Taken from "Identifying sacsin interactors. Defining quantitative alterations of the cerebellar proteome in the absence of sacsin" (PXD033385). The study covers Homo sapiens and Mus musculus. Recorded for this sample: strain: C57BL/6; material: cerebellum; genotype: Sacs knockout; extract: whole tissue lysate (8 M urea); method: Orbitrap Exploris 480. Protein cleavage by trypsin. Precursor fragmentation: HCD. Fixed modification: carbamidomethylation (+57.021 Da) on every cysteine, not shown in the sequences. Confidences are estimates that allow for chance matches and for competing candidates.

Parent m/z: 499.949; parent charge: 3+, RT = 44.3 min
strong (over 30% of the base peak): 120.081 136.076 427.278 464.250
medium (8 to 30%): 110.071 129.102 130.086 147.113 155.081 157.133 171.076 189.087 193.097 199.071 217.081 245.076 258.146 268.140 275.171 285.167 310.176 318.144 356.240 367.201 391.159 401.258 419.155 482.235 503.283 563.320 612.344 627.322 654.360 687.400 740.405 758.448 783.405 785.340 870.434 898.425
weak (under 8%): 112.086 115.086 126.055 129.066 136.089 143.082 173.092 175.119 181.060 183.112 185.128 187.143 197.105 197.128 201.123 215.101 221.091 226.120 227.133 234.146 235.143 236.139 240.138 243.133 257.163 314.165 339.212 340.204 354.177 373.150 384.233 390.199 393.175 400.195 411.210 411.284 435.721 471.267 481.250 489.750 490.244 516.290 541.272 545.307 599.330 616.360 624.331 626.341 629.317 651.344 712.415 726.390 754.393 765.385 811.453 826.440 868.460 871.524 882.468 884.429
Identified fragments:
- y_1 +K, 147.113
- y_2 +Q, 275.171
- y_3 +D, 390.199
- y_4 +L, 503.283
- y_5 +I, 616.360
- y_6 +A, 687.400
- y_7 +A, 758.448
- y_8 +I, 871.524
- b_3 +ERN, 400.195
- b_5 +VQ, 627.322
- b_5++, 314.165
- b_6 +I, 740.405
- b_7 +A, 811.453
- b_8 +A, 882.468
- b_11++ +ILD, 612.344
- y_1-H2O, 129.102
- y_1-NH3, 130.086
- y_2-H2O, 257.163
- y_2-NH3, 258.146
- b_2-H2O, 268.140
- b_4-H2O, 481.250
- b_4-NH3, 482.235
- a_5, 599.330
- a_6, 712.415
- imm(R-NH3), 112.086
Hits:
1. ERNVQIAAILDQK - 99%
Modifications: none | Molecular formula: C64H112N20O21 | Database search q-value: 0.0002 | Observed mass: 1496.825 Da